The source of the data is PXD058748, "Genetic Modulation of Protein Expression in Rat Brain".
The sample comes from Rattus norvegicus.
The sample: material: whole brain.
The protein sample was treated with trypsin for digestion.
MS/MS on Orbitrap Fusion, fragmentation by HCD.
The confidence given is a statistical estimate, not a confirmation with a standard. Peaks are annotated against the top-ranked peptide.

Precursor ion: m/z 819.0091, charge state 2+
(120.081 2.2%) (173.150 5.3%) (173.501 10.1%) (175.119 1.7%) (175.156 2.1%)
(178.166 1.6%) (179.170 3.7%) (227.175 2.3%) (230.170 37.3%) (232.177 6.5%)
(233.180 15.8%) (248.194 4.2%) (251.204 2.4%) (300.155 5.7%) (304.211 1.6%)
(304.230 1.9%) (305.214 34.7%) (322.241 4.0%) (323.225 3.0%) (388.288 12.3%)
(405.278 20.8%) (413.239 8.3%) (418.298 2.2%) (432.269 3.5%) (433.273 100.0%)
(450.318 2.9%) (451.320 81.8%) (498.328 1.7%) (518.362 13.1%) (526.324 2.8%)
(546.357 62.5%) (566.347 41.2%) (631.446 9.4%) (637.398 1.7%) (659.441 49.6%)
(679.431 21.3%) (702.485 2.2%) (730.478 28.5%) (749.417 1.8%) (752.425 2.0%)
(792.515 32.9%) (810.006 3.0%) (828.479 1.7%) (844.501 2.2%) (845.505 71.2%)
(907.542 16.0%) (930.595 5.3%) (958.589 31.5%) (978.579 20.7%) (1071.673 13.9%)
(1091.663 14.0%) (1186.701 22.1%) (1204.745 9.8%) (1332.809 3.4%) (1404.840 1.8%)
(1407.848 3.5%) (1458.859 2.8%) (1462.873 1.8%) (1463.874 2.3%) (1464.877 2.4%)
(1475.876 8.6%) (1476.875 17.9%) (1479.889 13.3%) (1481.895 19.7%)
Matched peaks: internal LL (227.175), internal LAD (300.155), whole tag (305.214), a1 (405.278), internal LLAD (413.239), b1 (433.273), y1 (451.320), a2 (518.362), b2 (546.357), y2 (566.347), a3 (631.446), b3 (659.441), y3 (679.431), a4 (702.485), b4 (730.478), y4 (792.515), precursor-H2O^2+ (810.006), b5-NH3 (828.479), b5 (845.505), y5 (907.542), a6 (930.595), b6 (958.589), y6 (978.579), b7 (1071.673), y7 (1091.663), b8 (1186.701), y8 (1204.745)
Putative peptide: [TMTpro]-QLLADLIDK[TMTpro] 99%
Modified residues: a TMTpro tag on the N-terminus and a TMTpro tag on K9 | Elemental formula: C62[13C]14H131N13[15N]4O21 | Theoretical neutral mass: 1636.0057 Da | Matched intensity: 77% | Backbone bonds with an ion: 8 of 8 | Neutral mass: 1636.004 Da | Order taken from the database: none